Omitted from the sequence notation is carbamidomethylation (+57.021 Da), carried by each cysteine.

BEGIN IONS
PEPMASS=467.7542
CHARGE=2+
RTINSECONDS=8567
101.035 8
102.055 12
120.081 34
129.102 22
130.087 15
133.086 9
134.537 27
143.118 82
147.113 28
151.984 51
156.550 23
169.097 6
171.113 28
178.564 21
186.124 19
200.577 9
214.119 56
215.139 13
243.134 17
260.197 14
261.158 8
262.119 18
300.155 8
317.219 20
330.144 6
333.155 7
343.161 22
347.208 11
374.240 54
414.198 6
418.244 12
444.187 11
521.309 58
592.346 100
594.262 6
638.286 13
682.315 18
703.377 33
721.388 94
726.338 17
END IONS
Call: [+43.0058]-GLEAFGGLK, probability 0.99
Modifications: carbamylation on the N-terminus
Chemical formula: C42H67N11O13
Cleavages seen: 8 of 8
Taxon: Homo sapiens
Assigned peaks: 101.035 [b1], 102.055 [imm. E], 120.081 [imm. F], 129.102 [y1-H2O], 130.087 [y1-NH3], 143.118 [internal GL-CO], 147.113 [y1], 171.113 [internal GL], 186.124 [a2], 214.119 [b2], 215.139 [internal LE-CO], 243.134 [internal LE], 260.197 [y2], 261.158 [y5++], 262.119 [internal FGG], 317.219 [y3], 333.155 [internal AFGG], 343.161 [b3], 374.240 [y4], 414.198 [b4], 521.309 [y5], 592.346 [y6], 703.377 [y7-H2O], 721.388 [y7]

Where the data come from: The sample material stems from Homo sapiens. Sample conditions: method: Q Exactive, LC-MS/MS. The peptides result from digestion with trypsin. Fragmentation type: HCD.